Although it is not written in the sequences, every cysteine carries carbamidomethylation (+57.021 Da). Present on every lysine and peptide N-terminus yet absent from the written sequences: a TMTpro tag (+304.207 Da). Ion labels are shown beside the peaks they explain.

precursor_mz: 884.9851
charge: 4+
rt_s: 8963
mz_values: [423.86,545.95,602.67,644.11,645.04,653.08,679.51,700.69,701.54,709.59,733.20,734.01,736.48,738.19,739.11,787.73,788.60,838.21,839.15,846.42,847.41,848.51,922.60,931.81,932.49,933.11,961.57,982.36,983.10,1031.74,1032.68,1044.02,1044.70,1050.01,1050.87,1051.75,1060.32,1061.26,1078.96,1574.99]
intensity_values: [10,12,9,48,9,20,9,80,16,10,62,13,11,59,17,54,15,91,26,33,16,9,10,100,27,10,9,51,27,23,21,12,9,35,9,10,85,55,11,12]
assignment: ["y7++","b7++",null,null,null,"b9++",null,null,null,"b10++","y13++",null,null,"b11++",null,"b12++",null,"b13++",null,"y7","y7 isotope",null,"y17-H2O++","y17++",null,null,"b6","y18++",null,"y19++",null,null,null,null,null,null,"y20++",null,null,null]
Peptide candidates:
1. LLTDTLELTLGVTPEGNPPPTLLPSQETER selected as M+1 [45%]
2. LLTDTLELTLGVTPEGN[+0.9840]PPPTLLPSQETER [25%]
3. LLTDTLELTLGVTPEGNPPPTLLPSQ[+0.9840]ETER [10%]
4. another sequence or form [20%]

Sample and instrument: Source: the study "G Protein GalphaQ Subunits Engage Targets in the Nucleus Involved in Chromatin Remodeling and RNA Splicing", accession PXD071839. Sample origin: Homo sapiens. Recorded for this sample: strain: HEK293A; material: cells; extract: streptavidin pulldown of biotinylated proteins; multiplexed conditions: Galphaq(Q209L)-TurboID, Galphaq(wild type)-TurboID, TurboID-CaaX control. For digestion, trypsin was used. Precursors were fragmented using CID; instrument: Orbitrap Fusion. Fragments were measured at unit resolution, so match them within 0.5 m/z.